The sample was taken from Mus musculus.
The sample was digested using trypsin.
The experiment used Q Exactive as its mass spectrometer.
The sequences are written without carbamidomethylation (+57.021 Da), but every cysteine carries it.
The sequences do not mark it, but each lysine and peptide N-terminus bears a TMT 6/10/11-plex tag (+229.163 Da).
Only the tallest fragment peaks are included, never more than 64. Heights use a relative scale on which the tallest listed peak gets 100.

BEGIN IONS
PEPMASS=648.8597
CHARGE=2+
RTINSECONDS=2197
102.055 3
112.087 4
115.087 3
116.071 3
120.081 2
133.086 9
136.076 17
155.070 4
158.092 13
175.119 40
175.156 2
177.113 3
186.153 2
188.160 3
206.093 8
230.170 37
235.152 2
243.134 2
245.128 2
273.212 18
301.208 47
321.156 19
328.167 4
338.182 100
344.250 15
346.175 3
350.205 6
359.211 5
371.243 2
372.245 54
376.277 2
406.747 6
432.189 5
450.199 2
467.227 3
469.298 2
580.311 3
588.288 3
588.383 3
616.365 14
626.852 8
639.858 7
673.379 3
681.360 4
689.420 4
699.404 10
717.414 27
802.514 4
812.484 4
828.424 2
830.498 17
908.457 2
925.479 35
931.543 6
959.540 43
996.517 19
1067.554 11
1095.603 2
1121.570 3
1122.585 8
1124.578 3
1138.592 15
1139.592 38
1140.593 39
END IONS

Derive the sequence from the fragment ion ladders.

The neutral mass is 1295.705 Da for the 2+ precursor at m/z 648.8597.

y series, C-terminal end first, starting from the mass of water plus a proton (19.018):
y1 175.119: +156.101 = R
y2 338.182: +163.063 = Y
y3 467.227: +129.045 = E
y4 580.311: +113.084 = L/I
y5 681.360: +101.049 = T
y6 828.424: +147.064 = F
y7 925.479: +97.055 = P
y8 996.517: +71.038 = A
Delta (MH+ - last y): 300.20 = A with the terminal +229.16

Series: b; read from: N-terminus; start: a proton (1.007):
b1 301.208: +300.201 = A with the terminal +229.16
b2 372.245: +71.037 = A
b3 469.298: +97.053 = P
b4 616.365: +147.067 = F
b5 717.414: +101.049 = T
b6 830.498: +113.084 = L/I
b7 959.540: +129.042 = E
From the end of the b ladder to the whole peptide (MH+, less water): 319.16 = tentatively R + Y, order unknown

AAPFTLEYR matches; calculated mass 1295.708 Da. The mass differences alone cannot distinguish L from I.

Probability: 0.99
Fragment matches:
338.182 → y2
372.245 → b2
301.208 → b1
959.540 → b7
175.119 → y1
230.170 → intact tag
925.479 → y7
717.414 → b5
996.517 → y8
321.156 → y2-NH3
273.212 → a1
136.076 → Y immonium
830.498 → b6
344.250 → a2
616.365 → b4
158.092 → y1-NH3
699.404 → b5-H2O
639.858 → precursor-H2O++
931.543 → a7
112.087 → R-NH3 immonium
689.420 → a5
681.360 → y5
812.484 → b6-H2O
328.167 → int(PFT-H2O)
346.175 → int(PFT)
580.311 → y4
102.055 → E immonium
467.227 → y3
243.134 → int(LE)
245.128 → int(PF)
908.457 → y7-NH3
828.424 → y6
120.081 → F immonium
450.199 → y3-NH3
469.298 → b3